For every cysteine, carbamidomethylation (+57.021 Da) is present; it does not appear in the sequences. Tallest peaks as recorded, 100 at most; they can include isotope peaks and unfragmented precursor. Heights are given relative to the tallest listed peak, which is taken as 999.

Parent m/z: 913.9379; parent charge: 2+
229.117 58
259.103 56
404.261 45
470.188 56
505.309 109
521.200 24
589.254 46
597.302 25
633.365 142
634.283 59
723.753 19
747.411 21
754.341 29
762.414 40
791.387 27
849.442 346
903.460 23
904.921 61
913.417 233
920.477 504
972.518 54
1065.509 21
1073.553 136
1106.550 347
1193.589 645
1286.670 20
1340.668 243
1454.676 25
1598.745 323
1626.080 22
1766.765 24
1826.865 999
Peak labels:
| m/z | ion |
|---|---|
| 404.261 | y3 +TRK |
| 505.309 | y4 +T |
| 633.365 | y5 +Q |
| 762.414 | y6 +E |
| 849.442 | y7 +S |
| 920.477 | y8 +A |
| 1106.550 | y9 +W |
| 1193.589 | y10 +S |
| 597.302 | y10^2 |
| 1340.668 | y11 +F |
| 1598.745 | y14 +SGN |
| 229.117 | b2 +LD |
| 634.283 | b6 |
| 903.460 | y8-NH3 |
| 470.188 | b5-NH3 |
| 904.921 | precursor-H2O^2 |
| 1826.865 | precursor |
| 259.103 | internal-SGN |
Possible identities:
1. LDSGNFSWASEQTTRK, 99%
Elemental formula: C78H119N23O28; Theoretical neutral mass: 1825.8595 Da; Mass error: +1.0 ppm; Intensity explained: 85%; Backbone bonds with an ion: 10 of 15; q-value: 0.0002

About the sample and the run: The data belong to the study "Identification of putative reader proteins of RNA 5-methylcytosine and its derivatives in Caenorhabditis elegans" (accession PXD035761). Sample from Caenorhabditis elegans. Recorded for this sample: material: whole worm lysate, RNA bait pulldown; time: gravid adult; medium: NGM plates with E. coli HB101. Digestion protease: trypsin. The measurements were made on Q Exactive. These are deconvoluted peaks, so an ion of higher charge, the precursor included, can appear at its 1+ m/z.